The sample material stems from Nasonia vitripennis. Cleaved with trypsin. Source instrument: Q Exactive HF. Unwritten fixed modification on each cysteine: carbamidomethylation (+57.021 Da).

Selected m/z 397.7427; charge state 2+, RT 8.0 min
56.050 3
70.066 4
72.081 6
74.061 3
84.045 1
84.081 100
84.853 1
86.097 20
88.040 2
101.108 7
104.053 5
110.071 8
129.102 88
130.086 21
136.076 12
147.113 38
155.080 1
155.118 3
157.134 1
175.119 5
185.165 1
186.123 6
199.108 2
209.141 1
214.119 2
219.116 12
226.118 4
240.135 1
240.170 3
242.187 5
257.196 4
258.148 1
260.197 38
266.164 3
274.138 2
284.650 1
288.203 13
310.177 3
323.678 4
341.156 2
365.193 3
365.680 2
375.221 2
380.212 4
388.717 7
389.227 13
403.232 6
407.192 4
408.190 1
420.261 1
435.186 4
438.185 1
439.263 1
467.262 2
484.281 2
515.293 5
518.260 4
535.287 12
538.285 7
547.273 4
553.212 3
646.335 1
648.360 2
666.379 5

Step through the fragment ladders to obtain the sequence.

Precursor m/z 397.7427, charge 2+, neutral mass 793.471 Da.

y series, reading in from the C-terminus, initial value water plus a proton (19.018):
y1 147.113: +128.095 = K
y2 260.197: +113.084 = L/I
y3 375.221: +115.024 = D
y ion 666.379: +291.158 = tentatively K + Y, order unknown
What remains between the final y ion and the whole peptide (MH+)? 128.10 = K

b series | from N-terminus | start H+ (1.007):
b ion 420.261: +419.254 = unidentified residues
b ion 535.287: +115.026 = D
b ion 648.360: +113.073 = L/I
Taking water and the last b ion from MH+ leaves 128.11 = K

Together the steps give K<291.158>DLK, with each open stretch written as its mass. L stands for leucine or isoleucine, which have the same mass.

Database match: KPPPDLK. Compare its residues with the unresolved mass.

- PPP: calculated 291.158, observed 291.158
Whole peptide: calculated 793.470 Da, measured 793.471.

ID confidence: good
Assigned peaks: 70.066 = immonium P, 84.081 = immonium K-NH3, 86.097 = immonium L/I, 88.040 = immonium D, 101.108 = a(1), 129.102 = y(1)-H2O, 130.086 = y(1)-NH3, 147.113 = y(1), 242.187 = y(2)-H2O, 260.197 = y(2), 375.221 = y(3), 389.227 = precursor-NH3++, 403.232 = b(4)-NH3, 407.192 = internal PPPD, 420.261 = b(4), 518.260 = b(5)-NH3, 535.287 = b(5), 648.360 = b(6), 666.379 = y(6)